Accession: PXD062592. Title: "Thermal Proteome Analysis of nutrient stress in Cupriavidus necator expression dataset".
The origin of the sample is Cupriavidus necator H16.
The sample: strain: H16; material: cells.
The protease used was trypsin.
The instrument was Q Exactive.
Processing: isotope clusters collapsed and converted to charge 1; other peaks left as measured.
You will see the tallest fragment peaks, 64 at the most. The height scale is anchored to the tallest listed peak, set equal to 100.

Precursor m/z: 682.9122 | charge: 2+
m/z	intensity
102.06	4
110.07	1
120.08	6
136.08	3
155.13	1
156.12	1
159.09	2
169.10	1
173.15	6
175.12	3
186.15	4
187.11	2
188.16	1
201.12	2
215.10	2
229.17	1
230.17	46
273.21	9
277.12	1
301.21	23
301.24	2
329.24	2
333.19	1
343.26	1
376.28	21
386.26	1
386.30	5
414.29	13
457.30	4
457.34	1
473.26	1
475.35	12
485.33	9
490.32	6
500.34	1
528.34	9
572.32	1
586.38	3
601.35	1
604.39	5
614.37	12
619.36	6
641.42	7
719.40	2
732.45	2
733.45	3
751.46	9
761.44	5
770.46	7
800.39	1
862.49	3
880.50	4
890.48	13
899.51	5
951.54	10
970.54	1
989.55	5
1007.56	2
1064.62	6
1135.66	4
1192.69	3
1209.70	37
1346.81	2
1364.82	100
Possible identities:
- (tmt)-AIAEFEVK(tmt) | 99%
PTMs: a TMT 6/10/11-plex tag on the N-terminus and a TMT 6/10/11-plex tag on K8
Theoretical neutral mass: 1363.8117 Da
Bonds covered: 7 of 7
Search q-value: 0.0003
Source protein: Large ribosomal subunit protein bL9 (rplI, Q0K9E8)
Species: Cupriavidus necator
Residues whose order the peaks leave open: none
Matched peaks:
- y(1), 376.28
- y(2), 475.35
- y(3), 604.39
- y(4), 751.46
- y(5), 880.50
- y(6), 951.54
- y(7), 1064.62
- b(1), 301.21
- b(2), 414.29
- b(3), 485.33
- b(4), 614.37
- b(5), 761.44
- b(6), 890.48
- b(7), 989.55
- y(3)-H2O, 586.38
- y(4)-H2O, 733.45
- y(5)-H2O, 862.49
- a(1), 273.21
- a(2), 386.30
- a(3), 457.34
- p, 1364.82
- Imm-E, 102.06
- Imm-F, 120.08
- tag ion, 230.17